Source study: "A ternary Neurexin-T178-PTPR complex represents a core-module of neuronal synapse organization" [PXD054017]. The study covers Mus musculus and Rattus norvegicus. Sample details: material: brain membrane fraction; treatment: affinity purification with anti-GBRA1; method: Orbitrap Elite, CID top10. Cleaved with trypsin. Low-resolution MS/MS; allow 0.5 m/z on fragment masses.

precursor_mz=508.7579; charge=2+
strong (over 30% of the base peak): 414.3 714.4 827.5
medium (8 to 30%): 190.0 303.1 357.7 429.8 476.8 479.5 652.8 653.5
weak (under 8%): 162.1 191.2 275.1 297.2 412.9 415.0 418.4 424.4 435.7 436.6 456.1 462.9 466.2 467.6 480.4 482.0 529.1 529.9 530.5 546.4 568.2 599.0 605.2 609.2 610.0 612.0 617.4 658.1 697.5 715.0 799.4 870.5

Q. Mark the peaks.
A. y4 at 418.4; y5 +Q at 546.4; y6 +A at 617.4; y7 +P at 714.4; y7^2 at 357.7; y8 +L at 827.5; y8^2 at 414.3; b1 +(+42.01)-M(+15.99) at 190.0; b2 +L at 303.1; a2 at 275.1

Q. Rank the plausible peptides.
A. (+42.01)-M(+15.99)LPAQEAAK - secure, 99%

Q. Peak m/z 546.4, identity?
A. The ion observed at m/z 546.4 is y5. It represents the last 5 residues (QEAAK), charge 1+.